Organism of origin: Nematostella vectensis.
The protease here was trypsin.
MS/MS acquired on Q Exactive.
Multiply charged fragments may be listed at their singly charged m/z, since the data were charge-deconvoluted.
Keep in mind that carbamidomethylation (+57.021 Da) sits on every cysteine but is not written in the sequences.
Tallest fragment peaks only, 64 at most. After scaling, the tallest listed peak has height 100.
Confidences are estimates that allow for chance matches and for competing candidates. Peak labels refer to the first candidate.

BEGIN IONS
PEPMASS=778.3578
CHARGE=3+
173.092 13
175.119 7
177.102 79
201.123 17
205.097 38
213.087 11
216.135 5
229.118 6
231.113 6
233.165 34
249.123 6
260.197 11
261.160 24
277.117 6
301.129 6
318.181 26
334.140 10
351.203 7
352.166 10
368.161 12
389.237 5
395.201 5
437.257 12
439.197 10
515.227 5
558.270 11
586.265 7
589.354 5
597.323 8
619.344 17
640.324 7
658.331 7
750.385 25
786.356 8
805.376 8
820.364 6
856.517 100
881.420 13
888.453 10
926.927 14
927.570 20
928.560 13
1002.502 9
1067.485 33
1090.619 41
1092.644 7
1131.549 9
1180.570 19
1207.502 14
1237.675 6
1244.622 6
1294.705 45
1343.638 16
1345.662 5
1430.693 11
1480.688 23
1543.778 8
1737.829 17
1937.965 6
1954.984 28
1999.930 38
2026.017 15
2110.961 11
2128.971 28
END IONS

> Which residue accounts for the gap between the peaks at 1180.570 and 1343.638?
The peaks are 163.068 apart, matching tyrosine (Y) with residue mass 163.063.

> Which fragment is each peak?
260.197 is y2; 619.344 is y6; 750.385 is y7; 881.420 is y8; 1067.485 is y10; 1180.570 is y11; 1343.638 is y12; 1480.688 is y13; 1737.829 is y16; 926.927 is y17++; 1999.930 is y18; 2128.971 is y19; 205.097 is b2; 334.140 is b3; 201.123 is y4-NH3++; 2110.961 is y19-H2O; 177.102 is a2; 395.201 is int. SGIH

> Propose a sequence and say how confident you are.
GFEFDSGIHYIGEMMSNSAIK
P(correct): 0.99